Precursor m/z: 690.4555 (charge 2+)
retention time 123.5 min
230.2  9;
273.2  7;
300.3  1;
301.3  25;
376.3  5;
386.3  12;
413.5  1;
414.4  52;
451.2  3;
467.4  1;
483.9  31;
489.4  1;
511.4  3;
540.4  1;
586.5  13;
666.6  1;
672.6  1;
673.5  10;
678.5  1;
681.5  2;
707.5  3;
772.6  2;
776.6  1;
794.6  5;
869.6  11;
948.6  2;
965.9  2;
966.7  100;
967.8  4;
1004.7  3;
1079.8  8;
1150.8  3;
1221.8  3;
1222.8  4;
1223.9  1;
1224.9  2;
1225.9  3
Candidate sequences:
1. [TMT6plex]-ALPPVSPLK[TMT6plex], probability 99%
PTMs: a TMT 6/10/11-plex tag on the N-terminus and a TMT 6/10/11-plex tag on K9 | Precursor error: +0.8 ppm | Share of listed intensity explained: 89% | Bonds covered: 8 of 8 | Protein match: Eukaryotic translation initiation factor 4 gamma 1 (EIF4G1, Q04637) | Organism: Homo sapiens | Neutral mass: 1378.896 Da | Specificity: one end was not made by the enzyme | Stretches of unproven order: none
Annotated peaks:
| m/z | ion |
|---|---|
| 273.2 | a1 |
| 301.3 | b1 |
| 376.3 | y1 |
| 386.3 | a2 |
| 414.4 | b2 |
| 483.9 | y7^2+ |
| 489.4 | y2 |
| 511.4 | b3 |
| 586.5 | y3 |
| 673.5 | y4 |
| 681.5 | precursor-18^2+ |
| 707.5 | b5 |
| 772.6 | y5 |
| 776.6 | b6-18 |
| 794.6 | b6 |
| 869.6 | y6 |
| 948.6 | y7-18 |
| 966.7 | y7 |
| 967.8 | y7 M+1 |
| 1004.7 | b8 |
| 1079.8 | y8 |

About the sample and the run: Sampled organism(s): Homo sapiens. The sample: run type: fraction series; strain: Jurkat; material: cells; health: T-cell acute lymphoblastic leukemia cell line; time: 4 hours; tmt channels: vehicle (DMSO) x3, ALV1 1 µM, ALV2 1 µM; fraction: 19. Digested with trypsin. Acquisition details: instrument Orbitrap Fusion Lumos, fragmentation CID. Fragment masses are of low resolution, good to about 0.5 m/z.